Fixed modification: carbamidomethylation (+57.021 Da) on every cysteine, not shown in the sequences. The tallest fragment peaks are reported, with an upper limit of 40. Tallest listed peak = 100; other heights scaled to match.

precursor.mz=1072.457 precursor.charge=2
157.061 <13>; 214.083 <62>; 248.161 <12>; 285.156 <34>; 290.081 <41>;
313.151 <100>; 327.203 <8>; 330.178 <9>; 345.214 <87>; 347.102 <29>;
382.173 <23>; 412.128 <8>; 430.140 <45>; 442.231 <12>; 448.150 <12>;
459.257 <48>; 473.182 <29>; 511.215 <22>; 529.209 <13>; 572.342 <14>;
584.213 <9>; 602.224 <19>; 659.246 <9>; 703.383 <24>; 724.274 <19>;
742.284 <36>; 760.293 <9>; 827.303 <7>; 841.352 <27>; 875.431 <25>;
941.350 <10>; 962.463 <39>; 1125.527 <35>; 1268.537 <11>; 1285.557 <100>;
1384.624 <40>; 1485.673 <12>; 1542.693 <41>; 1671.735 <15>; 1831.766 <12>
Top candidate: [Formyl]-AGGVCEGTVCYSGDMLNPTK (high)
Modified residues: formylation on the N-terminus; Chemical formula: C87H138N24O33S3; Calculated monoisotopic mass: 2142.9020 Da; Intensity explained: 86%; Bonds covered: 16 of 19; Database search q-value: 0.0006; Protein: Pyruvate carboxylase (SMACR_05967, A0A8S8ZUM7); Species: Sordaria macrospora; Precursor neutral mass: 2142.899 Da; Residues the ladder does not order: A1-G2, G13-D14, T19-K20
Matched peaks: 157.06: b2, 214.08: b3, 248.16: y2, 285.16: a4, 290.08: internal CE, 313.15: b4, 327.20: y3-H2O, 345.21: y3, 347.10: internal CEG, 442.23: y4-NH3, 448.15: internal CEGT, 459.26: y4, 473.18: b5, 572.34: y5, 584.21: b6-H2O, 602.22: b6, 659.25: b7, 703.38: y6, 742.28: b8-H2O, 760.29: b8, 841.35: b9-H2O, 875.43: y8, 962.46: y9, 1125.53: y10, 1268.54: y11-NH3, 1285.56: y11, 1384.62: y12, 1485.67: y13, 1542.69: y14, 1671.74: y15, 1831.77: y16

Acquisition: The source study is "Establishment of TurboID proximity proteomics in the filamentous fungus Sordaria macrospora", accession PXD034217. Sample: Sordaria macrospora. The sample: material: mycelium; medium: Sordaria Westergaard's medium with 50 nM biotin and 40 mg/L arginine; time: 4 days growth; treatment: biotin boost 10 µM, 30 min; extract: biotin affinity purification (Strep-Tactin). Protease used: trypsin. Data were collected on Q Exactive HF. Charge deconvolution was applied to those fragments whose charge was readable.